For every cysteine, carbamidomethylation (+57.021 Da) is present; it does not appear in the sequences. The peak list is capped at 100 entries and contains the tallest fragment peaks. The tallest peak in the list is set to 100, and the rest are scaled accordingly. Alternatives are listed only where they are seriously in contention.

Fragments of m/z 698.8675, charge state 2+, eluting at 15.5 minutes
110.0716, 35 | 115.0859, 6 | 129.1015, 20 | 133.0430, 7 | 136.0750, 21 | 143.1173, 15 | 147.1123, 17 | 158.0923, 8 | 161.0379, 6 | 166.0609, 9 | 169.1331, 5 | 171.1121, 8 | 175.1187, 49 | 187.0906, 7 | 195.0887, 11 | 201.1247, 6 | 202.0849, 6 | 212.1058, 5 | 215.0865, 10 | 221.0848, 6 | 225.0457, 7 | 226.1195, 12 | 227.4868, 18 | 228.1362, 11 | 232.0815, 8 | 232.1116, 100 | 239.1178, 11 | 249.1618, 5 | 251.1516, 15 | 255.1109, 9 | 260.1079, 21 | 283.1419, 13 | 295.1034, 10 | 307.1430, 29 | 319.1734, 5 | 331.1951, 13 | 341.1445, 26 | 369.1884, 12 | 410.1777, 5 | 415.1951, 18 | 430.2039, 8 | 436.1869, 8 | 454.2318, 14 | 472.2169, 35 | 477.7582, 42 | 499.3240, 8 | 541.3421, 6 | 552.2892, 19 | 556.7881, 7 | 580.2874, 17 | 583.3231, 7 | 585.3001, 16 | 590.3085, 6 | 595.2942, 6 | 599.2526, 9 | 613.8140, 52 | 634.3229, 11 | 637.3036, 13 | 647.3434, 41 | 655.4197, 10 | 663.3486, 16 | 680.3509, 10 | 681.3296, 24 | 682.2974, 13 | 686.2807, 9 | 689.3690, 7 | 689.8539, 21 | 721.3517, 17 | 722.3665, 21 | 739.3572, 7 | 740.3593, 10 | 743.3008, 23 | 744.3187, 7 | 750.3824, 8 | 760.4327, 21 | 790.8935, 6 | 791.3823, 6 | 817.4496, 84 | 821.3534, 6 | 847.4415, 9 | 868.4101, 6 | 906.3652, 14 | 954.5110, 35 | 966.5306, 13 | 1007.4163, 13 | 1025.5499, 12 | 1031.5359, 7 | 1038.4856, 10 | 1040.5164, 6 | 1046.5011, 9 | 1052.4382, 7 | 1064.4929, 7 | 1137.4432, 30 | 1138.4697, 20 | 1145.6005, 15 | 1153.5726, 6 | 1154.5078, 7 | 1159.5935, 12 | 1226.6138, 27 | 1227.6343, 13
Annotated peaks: imm H 110.0716, a2 143.1173, y1-NH3 158.0923, b2 171.1121, y1 175.1187, b3 228.1362, y3 319.1734, y10²⁺ 477.7582, a7 552.2892, y12²⁺ 556.7881, b7 580.2874, y13²⁺ 585.3001, y14²⁺ 613.8140, b8 637.3036, y7 647.3434, y15²⁺ 663.3486, prec-H2O²⁺ 689.8539, b9 750.3824, y8 760.4327, y9 817.4496, y10 954.5110, y11 1025.5499, y14 1226.6138
Proposed peptide: AVGGSAHGIGGTLGSR [99%]
Mods: none
Elemental formula: C57H97N21O20
Calculated monoisotopic mass: 1395.7219 Da
Intensity explained: 37%
Backbone bonds with an ion: 11 of 15
Protein match: Desmocollin-2 (DSC2, P33545)
Residues: 711-726
Precursor neutral mass: 1395.720 Da
Cleavage: one end was not made by the enzyme

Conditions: The biological material was derived from Bos taurus. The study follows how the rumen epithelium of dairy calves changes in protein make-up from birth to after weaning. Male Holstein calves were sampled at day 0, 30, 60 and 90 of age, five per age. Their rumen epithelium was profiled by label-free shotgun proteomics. Sample conditions: strain: Holstein; material: rumen epithelium. The peptides come from proteins digested with trypsin. For these measurements the instrument was Q Exactive HF and fragmentation was done by HCD.